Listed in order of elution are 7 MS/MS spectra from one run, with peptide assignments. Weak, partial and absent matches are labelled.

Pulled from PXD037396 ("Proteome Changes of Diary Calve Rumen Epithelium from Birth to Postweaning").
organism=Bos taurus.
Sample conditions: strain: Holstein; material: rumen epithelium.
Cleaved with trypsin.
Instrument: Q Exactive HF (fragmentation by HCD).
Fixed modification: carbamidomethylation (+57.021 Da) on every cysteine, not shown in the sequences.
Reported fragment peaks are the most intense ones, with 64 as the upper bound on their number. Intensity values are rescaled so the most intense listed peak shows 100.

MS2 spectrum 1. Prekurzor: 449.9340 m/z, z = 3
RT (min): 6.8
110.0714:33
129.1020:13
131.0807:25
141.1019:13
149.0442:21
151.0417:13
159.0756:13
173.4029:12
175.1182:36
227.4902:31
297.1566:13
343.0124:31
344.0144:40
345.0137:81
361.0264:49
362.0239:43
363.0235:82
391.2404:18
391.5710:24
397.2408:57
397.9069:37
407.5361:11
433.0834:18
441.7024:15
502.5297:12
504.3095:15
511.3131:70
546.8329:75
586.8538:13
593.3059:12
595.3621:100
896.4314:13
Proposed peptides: none found

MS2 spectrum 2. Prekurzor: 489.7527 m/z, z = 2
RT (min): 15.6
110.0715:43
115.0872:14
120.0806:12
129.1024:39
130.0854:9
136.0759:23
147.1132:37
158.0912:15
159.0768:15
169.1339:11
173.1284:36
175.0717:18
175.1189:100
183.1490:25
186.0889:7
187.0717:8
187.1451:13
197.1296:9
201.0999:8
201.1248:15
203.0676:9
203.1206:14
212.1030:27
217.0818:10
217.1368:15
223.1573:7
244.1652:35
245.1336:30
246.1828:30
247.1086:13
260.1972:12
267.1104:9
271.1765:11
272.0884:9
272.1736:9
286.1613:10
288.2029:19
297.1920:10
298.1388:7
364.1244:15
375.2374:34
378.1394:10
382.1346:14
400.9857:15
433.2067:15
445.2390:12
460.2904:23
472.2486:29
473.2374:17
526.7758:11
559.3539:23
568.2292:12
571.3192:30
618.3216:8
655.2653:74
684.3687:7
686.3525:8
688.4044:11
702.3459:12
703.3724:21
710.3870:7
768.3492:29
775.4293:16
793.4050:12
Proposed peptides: unidentified

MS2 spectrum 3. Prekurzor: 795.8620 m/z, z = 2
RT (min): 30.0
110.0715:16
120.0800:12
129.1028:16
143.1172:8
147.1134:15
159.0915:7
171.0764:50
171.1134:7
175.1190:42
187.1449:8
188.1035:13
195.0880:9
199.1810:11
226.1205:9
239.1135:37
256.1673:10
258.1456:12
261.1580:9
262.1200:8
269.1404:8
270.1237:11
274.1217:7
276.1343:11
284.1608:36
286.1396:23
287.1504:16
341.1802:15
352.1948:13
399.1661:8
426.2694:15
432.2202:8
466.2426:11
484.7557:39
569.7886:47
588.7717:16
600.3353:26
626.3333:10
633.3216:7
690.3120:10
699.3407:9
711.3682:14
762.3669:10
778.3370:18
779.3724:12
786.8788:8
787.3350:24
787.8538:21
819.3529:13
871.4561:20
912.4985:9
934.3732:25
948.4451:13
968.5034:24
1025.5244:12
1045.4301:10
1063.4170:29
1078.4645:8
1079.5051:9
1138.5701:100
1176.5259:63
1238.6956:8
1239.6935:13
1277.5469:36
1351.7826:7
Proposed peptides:
* DGIEPMWEDEKNK [probable]
Precursor mass error: +3.9 ppm; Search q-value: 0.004
Interpreted peaks: y1 at 147.1134 | y2 at 261.1580 | y5 at 633.3216 | y6 at 762.3669 | y7 at 948.4451 | y9 at 1176.5259 | y9²⁺ at 588.7717 | b3 at 286.1396 | y1-H2O at 129.1028 | a3 at 258.1456 | parent-NH3²⁺ at 787.3350 | immonium W at 159.0915
Apparently also in the isolation window: QWTLEDEEEQER, charge 2, m/z 796.34; its peaks: y1 at 175.1190 | y3 at 432.2202 | y5 at 690.3120 | y6 at 819.3529 | y7 at 934.3732 | y8 at 1063.4170 | y10 at 1277.5469

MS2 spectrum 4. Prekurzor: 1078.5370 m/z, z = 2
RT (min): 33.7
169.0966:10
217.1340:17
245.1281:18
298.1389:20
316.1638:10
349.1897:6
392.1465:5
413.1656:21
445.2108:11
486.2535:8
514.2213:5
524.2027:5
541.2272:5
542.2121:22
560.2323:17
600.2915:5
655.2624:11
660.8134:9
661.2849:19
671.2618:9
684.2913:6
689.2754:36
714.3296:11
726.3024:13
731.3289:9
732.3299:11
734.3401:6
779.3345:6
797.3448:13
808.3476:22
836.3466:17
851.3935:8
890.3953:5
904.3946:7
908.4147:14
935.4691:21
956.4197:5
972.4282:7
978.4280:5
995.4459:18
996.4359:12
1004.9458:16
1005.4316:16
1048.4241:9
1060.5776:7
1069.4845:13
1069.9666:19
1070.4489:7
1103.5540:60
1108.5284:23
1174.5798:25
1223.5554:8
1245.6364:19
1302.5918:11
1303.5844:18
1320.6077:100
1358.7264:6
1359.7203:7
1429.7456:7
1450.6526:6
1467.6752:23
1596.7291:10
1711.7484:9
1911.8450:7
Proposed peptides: no confident match

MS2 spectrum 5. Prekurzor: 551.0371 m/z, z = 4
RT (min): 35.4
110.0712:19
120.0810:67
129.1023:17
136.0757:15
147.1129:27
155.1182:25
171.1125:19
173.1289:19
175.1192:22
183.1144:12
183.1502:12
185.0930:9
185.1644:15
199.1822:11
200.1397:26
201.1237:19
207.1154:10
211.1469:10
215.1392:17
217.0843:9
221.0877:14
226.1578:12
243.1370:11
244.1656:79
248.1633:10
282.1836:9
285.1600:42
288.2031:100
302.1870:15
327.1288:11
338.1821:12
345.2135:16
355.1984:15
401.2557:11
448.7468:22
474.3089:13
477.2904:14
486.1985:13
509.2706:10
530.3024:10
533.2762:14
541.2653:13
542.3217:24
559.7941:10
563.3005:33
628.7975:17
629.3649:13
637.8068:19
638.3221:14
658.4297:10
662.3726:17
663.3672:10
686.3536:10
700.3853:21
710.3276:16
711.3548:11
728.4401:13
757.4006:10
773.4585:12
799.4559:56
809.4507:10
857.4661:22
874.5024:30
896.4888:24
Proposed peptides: unidentified

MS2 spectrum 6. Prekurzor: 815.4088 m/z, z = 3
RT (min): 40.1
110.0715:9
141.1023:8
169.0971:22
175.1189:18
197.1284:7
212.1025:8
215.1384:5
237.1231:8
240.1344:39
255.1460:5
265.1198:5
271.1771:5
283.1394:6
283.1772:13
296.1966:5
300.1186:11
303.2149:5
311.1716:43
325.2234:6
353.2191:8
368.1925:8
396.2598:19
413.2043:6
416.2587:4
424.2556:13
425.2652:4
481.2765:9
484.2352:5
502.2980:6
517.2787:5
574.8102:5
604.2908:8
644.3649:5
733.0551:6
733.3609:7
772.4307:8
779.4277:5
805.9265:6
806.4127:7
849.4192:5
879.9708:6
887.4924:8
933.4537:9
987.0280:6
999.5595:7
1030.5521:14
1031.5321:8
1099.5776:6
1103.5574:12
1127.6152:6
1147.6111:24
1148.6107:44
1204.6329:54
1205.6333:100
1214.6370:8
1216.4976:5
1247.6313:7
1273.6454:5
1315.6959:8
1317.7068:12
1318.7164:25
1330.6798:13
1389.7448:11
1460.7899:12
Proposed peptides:
* SCHSTLTNIAMRPGLEGYALPR [uncertain]
Interpreted peaks: y1 at 175.1189 | y14²⁺ at 772.4307 | y16²⁺ at 879.9708 | y18²⁺ at 987.0280 | y19²⁺ at 1030.5521 | y20³⁺ at 733.0551 | y2-NH3 at 255.1460 | immonium H at 110.0715
Apparently also in the isolation window: APAAIGPYSQAVLVDR, charge 2, m/z 814.43; its peaks: b2 at 169.0971 | b3 at 240.1344 | b4 at 311.1716 | b5 at 424.2556 | b6 at 481.2765 | y4 at 502.2980 | y8 at 887.4924 | y10 at 1147.6111 | y11 at 1204.6329

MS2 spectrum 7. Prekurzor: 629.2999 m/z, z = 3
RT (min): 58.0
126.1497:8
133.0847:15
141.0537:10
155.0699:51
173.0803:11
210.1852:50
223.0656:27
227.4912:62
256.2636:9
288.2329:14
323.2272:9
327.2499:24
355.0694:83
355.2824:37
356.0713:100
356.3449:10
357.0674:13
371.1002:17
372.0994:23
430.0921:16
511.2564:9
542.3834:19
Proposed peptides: unassigned